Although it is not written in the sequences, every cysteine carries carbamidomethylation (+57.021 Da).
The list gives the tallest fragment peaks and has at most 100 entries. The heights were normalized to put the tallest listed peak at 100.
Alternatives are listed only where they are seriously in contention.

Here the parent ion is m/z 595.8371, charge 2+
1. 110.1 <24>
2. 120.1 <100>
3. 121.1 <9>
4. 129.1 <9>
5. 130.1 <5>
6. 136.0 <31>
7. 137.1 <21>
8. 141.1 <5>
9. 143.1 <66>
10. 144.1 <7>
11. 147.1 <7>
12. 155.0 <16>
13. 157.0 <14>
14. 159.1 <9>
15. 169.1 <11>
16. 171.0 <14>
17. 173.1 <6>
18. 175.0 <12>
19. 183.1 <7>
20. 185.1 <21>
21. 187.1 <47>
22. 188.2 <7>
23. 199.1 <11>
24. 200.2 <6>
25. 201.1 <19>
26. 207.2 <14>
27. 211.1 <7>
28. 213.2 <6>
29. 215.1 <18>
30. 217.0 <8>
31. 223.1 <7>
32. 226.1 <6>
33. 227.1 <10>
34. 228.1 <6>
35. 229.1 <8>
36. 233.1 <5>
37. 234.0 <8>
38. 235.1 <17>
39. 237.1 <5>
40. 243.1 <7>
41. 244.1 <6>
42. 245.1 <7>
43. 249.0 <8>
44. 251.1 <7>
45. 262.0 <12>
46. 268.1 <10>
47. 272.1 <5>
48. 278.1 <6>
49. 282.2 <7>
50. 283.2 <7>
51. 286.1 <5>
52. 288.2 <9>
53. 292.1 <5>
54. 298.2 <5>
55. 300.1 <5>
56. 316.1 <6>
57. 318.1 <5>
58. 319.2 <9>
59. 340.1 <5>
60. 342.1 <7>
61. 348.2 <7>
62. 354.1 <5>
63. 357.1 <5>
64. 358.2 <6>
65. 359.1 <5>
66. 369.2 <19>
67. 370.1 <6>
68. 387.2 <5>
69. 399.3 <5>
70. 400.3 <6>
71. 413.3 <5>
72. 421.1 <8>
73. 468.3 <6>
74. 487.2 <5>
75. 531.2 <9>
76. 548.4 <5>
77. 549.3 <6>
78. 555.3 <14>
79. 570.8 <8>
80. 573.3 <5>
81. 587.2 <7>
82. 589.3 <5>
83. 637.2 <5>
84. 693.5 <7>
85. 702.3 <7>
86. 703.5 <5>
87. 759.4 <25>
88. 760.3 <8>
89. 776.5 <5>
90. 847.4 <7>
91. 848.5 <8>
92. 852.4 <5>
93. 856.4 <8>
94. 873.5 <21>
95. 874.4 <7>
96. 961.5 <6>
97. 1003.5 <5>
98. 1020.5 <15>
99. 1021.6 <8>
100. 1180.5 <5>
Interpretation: GIFNGFSVTLK(+8.01) (prob. 99%)
Modifications: a heavy SILAC label on K11
Chemical formula: C50[13C]6H87N11[15N]2O15
Calculated mass: 1189.6587 Da
Mass error: +0.8 ppm
Matched intensity: 36%
Protein match: Solute carrier family 25 member 3 (SLC25A3, Q00325)
Measured neutral mass: 1189.660 Da
Fragment matches:
* 155.0 = y1+ +K(+8.01)
* 268.1 = y2+ +L
* 369.2 = y3+ +T
* 468.3 = y4+ +V
* 555.3 = y5+ +S
* 278.1 = y5++
* 702.3 = y6+ +F
* 759.4 = y7+ +G
* 873.5 = y8+ +N
* 1020.5 = y9+ +F
* 171.0 = b2+ +GI
* 318.1 = b3+ +F
* 251.1 = y2-NH3+
* 856.4 = y8-NH3+
* 1003.5 = y9-NH3+
* 300.1 = b3-H2O+
* 143.1 = a2+
* 120.1 = imm(F)
* 370.1 = y3+ isotope
* 760.3 = y7+ isotope
* 874.4 = y8+ isotope
* 1021.6 = y9+ isotope

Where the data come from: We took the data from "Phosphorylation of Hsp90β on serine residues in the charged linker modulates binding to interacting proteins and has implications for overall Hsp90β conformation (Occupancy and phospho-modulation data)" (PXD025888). Species sampled: Homo sapiens. Instrument used: Orbitrap Fusion. Fragments were measured at unit resolution, so match them within 0.5 m/z.